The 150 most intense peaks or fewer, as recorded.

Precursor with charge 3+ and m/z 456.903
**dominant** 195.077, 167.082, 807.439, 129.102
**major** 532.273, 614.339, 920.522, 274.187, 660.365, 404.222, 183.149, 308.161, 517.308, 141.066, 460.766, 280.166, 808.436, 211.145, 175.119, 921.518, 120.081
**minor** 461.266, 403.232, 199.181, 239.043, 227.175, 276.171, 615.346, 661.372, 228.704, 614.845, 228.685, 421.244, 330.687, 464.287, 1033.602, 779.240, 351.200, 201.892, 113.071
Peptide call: AS(ph)PIIFKEEVR
How sure: confident, 99%
PTMs: phosphorylation on S2
Theoretical neutral mass: 1367.6850 Da
Share of listed intensity explained: 60%
Bonds covered: 9 of 10
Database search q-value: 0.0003
Precursor neutral mass: 1367.687 Da
Residues the ladder does not order: A1-S2
Annotated peaks:
120.08 → Imm-F
141.07 → b(2)-H3PO4
175.12 → y(1)
183.15 → int. PI-CO
199.18 → int. II-CO
211.15 → int. PI
227.18 → int. II
239.04 → b(2)
274.19 → y(2)
276.17 → int. FK
330.69 → y(5)++
351.20 → b(4)-H3PO4
403.23 → y(3)
404.22 → y(6)++
460.77 → y(7)++
461.27 → y(7)++ M+1
464.29 → b(5)-H3PO4
517.31 → y(8)++
532.27 → y(4)
660.37 → y(5)
661.37 → y(5) M+1
807.44 → y(6)
808.44 → y(6) M+1
920.52 → y(7)
921.52 → y(7) M+1
1033.60 → y(8)

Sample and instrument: The sample comes from Caenorhabditis elegans. The sample: material: whole animals, neuronal proteins labelled by TurboID; genotype: pan-neuronal pkc-1(A160E) gain of function; pan-neuronal TurboID; time: young adult; extract: streptavidin-enriched proteins, phosphopeptides. Proteins were digested with trypsin. Fragment spectra were generated by HCD and measured on Q Exactive HF.